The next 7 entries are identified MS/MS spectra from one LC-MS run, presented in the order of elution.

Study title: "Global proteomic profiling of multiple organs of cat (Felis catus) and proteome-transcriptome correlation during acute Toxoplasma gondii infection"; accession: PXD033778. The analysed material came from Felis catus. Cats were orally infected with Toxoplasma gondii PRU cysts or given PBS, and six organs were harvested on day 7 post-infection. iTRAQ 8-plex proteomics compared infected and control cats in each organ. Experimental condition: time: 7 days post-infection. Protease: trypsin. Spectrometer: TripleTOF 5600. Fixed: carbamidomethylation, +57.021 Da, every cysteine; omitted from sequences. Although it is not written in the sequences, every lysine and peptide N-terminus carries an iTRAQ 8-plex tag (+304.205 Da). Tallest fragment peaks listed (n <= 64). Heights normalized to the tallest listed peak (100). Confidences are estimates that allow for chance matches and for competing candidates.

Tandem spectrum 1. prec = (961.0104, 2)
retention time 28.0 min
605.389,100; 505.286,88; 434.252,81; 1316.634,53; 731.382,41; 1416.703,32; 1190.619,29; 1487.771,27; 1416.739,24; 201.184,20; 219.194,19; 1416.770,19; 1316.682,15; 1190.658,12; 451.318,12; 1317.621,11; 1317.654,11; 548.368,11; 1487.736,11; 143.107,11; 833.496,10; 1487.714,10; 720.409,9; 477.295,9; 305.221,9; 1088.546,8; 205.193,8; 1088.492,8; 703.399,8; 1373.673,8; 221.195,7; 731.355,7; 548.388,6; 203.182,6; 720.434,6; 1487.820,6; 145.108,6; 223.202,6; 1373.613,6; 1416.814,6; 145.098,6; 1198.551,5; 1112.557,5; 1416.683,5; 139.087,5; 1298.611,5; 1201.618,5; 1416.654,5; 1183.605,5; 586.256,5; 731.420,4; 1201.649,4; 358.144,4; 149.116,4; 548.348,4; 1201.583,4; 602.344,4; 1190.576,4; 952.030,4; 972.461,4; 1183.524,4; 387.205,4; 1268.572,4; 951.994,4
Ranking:
- EAPEPMELDGPK	very strong, 99%
Theoretical neutral mass: 1920.0124 Da
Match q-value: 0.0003
Peak assignments: {"int. EPM": 358.144, "b1": 434.252, "y1": 451.318, "a2": 477.295, "b2": 505.286, "y2": 548.368, "int. PMELD": 586.256, "b3": 602.344, "y3": 605.389, "y4-NH3": 703.399, "y4": 720.409, "b4": 731.382, "y5": 833.496, "parent-H2O^2": 951.994, "b8-H2O": 1183.605, "y8": 1190.658, "b8": 1201.618, "b9-H2O": 1298.611, "b9": 1316.634, "b10": 1373.673, "y10": 1416.739, "y11": 1487.771}

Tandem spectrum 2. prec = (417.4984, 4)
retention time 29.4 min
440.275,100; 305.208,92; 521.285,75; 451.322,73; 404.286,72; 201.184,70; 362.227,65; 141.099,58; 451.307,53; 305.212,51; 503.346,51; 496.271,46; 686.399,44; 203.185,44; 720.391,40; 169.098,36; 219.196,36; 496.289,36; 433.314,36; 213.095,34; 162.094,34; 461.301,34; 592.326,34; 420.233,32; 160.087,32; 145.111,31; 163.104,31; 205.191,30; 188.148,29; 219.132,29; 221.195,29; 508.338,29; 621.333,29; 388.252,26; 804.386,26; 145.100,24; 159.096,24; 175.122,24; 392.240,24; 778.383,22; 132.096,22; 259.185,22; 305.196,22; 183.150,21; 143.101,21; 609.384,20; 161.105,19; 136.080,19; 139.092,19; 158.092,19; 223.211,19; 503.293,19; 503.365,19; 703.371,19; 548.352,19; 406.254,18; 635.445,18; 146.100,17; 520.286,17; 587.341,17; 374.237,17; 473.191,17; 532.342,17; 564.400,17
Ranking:
- TDAETLPALK	strong, 90%
Theoretical neutral mass: 1665.9763 Da
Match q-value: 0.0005
Peak assignments: {"cleaved tag": 305.212, "b1": 406.254, "y1": 451.322, "b2": 521.285, "y2": 564.400, "b3": 592.326, "y3": 635.445}

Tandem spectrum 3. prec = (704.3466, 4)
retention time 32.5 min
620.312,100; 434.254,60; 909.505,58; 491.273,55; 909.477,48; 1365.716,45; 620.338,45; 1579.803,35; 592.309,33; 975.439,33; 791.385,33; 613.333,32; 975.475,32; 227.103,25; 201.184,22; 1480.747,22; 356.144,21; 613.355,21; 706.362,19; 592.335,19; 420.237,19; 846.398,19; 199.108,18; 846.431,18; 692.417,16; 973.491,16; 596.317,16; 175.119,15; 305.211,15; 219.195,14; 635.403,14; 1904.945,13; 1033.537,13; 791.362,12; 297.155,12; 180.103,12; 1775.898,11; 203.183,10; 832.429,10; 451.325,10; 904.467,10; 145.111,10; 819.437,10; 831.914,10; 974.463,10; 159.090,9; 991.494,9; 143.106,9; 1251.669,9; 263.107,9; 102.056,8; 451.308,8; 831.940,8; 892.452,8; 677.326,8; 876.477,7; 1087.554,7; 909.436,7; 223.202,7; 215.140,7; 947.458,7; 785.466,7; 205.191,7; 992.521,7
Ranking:
- EGEPEELM[+15.9949]VDNWRPAQPLNNR	very strong, 99%
Theoretical neutral mass: 2813.3709 Da
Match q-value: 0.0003
Peak assignments: {"imm. E": 102.056, "imm. W": 159.090, "y1": 175.119, "int. EP-CO": 199.108, "int. EP": 227.103, "int. PAQ": 297.155, "cleaved tag": 305.211, "int. EPE": 356.144, "b1": 434.254, "b2": 491.273, "a3": 592.335, "y5-NH3": 596.317, "y5": 613.333, "b3": 620.312, "b5": 846.431, "y8-NH3": 892.452, "y8": 909.477, "a6": 947.458, "b6": 975.475, "y10": 1251.669, "y11": 1365.716, "y12": 1480.747, "y13": 1579.803}

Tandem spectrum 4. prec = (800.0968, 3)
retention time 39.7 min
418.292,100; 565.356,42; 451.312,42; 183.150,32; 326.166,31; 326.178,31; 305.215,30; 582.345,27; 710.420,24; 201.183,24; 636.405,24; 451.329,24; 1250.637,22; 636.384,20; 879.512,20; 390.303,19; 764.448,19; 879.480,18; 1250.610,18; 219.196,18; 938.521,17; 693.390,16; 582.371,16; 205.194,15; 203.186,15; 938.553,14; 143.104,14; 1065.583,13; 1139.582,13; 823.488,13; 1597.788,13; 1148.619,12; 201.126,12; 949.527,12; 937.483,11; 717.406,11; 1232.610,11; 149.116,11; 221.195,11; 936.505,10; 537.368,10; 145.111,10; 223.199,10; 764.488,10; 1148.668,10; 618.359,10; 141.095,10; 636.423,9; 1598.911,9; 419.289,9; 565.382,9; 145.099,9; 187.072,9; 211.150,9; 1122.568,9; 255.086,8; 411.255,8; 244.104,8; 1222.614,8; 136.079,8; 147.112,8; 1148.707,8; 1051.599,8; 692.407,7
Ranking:
- IFAQDGEGQPIDIQMK	very strong, 99%
Theoretical neutral mass: 2397.2824 Da
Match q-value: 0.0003
Peak assignments: {"int. PID": 326.166, "a1": 390.303, "b1": 418.292, "y1": 451.312, "a2": 537.368, "b2": 565.356, "y2": 582.345, "b3": 636.405, "y3-NH3": 693.390, "y3": 710.420, "b4": 764.448, "y4": 823.488, "b5": 879.480, "b6": 936.505, "y5": 938.521, "y6": 1051.599, "b8": 1122.568, "y7": 1148.668, "b9-H2O": 1232.610, "b9": 1250.637}

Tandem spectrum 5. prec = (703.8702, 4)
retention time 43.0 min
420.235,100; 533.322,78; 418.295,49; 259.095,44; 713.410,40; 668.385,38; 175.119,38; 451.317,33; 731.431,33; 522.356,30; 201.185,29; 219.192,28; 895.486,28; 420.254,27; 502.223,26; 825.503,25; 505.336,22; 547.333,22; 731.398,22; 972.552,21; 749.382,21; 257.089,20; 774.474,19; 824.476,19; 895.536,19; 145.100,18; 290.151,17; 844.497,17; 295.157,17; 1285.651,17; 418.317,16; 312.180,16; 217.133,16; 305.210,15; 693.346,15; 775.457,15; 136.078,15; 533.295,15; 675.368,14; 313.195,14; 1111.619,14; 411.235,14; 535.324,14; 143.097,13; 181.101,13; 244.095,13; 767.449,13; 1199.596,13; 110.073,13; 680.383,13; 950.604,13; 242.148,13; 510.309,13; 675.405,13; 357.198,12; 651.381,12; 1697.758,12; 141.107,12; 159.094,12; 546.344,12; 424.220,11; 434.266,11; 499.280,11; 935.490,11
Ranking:
- DLPTLQQALQDSSSEAGVSAVVHR	very strong, 99%
Theoretical neutral mass: 2811.4670 Da
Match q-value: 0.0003
Peak assignments: {"imm. H": 110.073, "y1": 175.119, "y2-NH3": 295.157, "cleaved tag": 305.210, "y2": 312.180, "b1": 420.235, "a2": 505.336, "y4": 510.309, "b2": 533.322, "y6": 668.385, "b4-H2O": 713.410, "b4": 731.431, "y7": 767.449, "y8": 824.476, "b5": 844.497, "b6": 972.552, "y13": 1285.651}

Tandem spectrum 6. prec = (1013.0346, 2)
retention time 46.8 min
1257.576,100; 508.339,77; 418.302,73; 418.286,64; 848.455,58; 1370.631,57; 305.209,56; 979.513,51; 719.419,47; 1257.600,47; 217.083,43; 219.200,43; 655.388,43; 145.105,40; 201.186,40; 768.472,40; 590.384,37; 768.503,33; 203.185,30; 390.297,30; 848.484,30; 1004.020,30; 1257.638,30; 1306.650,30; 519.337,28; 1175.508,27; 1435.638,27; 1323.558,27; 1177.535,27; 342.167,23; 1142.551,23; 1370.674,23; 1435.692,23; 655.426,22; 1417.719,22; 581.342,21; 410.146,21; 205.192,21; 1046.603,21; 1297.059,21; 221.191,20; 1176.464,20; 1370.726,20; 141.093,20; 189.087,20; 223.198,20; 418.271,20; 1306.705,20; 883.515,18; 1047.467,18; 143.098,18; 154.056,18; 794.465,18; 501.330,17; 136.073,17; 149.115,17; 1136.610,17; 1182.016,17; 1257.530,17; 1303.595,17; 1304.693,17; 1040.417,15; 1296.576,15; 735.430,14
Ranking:
- ITAEEMYDIFGK	very strong, 99%
Theoretical neutral mass: 2024.0750 Da
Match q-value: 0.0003
Peak assignments: {"imm. Y": 136.073, "cleaved tag": 305.209, "a1": 390.297, "b1": 418.302, "b2-H2O": 501.330, "y2": 508.339, "b2": 519.337, "b3": 590.384, "b4": 719.419, "y4": 768.503, "b5": 848.455, "y5": 883.515, "b6": 979.513, "parent-H2O^2": 1004.020, "y6": 1046.603, "b7": 1142.551, "b8": 1257.600, "y8": 1306.650, "b9": 1370.674, "y9-H2O": 1417.719, "y9": 1435.692}

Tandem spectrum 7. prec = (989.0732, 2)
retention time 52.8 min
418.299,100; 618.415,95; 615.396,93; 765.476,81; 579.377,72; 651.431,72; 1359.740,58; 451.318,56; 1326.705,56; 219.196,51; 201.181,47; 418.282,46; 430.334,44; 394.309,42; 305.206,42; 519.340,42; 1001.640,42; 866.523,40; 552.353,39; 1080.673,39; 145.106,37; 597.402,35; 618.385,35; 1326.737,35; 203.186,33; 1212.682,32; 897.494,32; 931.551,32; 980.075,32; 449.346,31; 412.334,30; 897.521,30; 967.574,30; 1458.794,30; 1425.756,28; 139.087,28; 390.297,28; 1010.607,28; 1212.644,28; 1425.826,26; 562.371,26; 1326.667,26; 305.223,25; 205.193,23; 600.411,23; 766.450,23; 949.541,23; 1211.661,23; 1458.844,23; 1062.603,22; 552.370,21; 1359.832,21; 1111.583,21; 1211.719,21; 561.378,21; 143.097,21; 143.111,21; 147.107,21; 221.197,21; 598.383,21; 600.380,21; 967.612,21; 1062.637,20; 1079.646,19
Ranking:
- LTVFTTLMDVTK	very strong, 99%
Theoretical neutral mass: 1976.1478 Da
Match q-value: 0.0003
Peak assignments: {"a1": 390.297, "b1": 418.299, "y1": 451.318, "b2": 519.340, "y2": 552.370, "b3-H2O": 600.411, "b3": 618.415, "y3": 651.431, "b4": 765.476, "y4": 766.450, "b5": 866.523, "y5": 897.494, "b6": 967.574, "parent-H2O^2": 980.075, "b7-H2O": 1062.637, "b7": 1080.673, "b8": 1211.719, "y8": 1212.682, "b9": 1326.737, "y9": 1359.740, "y10": 1458.794}